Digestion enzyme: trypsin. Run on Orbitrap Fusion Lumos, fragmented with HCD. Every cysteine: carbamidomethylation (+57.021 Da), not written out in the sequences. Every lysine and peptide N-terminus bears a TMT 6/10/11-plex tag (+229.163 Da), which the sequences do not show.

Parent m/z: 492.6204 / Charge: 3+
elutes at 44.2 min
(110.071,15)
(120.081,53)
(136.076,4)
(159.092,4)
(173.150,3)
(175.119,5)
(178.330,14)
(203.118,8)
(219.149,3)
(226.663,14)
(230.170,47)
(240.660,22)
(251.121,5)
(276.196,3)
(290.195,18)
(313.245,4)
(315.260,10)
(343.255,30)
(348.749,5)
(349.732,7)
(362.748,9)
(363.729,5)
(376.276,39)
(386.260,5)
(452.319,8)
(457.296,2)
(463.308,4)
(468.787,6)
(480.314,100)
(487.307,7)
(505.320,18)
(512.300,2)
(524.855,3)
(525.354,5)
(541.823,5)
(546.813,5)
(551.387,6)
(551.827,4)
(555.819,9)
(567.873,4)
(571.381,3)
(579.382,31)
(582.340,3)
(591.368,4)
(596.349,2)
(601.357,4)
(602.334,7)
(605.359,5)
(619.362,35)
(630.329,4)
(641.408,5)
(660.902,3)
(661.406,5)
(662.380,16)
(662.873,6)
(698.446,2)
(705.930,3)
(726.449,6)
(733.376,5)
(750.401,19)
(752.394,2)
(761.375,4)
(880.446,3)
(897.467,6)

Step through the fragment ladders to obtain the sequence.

The precursor is at m/z 492.6204, its charge is 3+, and its neutral mass is 1474.839 Da.

y series, read from the C-terminus, starting from water plus a proton (19.018):
y1 376.276: +357.258 = K(+229.16)
y2 505.320: +129.044 = E
y3 619.362: +114.042 = N
y4 750.401: +131.039 = M
y5 897.467: +147.066 = F
Intact peptide (MH+) less the final y ion: 578.38 = residues not identified by this step

b series, reading in from the N-terminus, initial value a proton (1.007):
b1 343.255: +342.248 = L/I with the terminal +229.16
b2 480.314: +137.059 = H
b3 579.382: +99.068 = V
b4 726.449: +147.067 = F

The match is IHVFMNEK (calculated mass 1474.837 Da). The mass differences alone cannot distinguish L from I.

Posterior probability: 99%
Explained peaks:
y1 376.276
y2 505.320
y3 619.362
y4 750.401
y5 897.467
b1 343.255
b2 480.314
b2^2 240.660
b3 579.382
b3^2 290.195
b4 726.449
b4^2 363.729
y2-H2O 487.307
y3-H2O 601.357
y3-NH3 602.334
y4-NH3 733.376
y5-NH3 880.446
a1 315.260
a2 452.319
a3 551.387
Imm-H 110.071
Imm-F 120.081
whole tag 230.170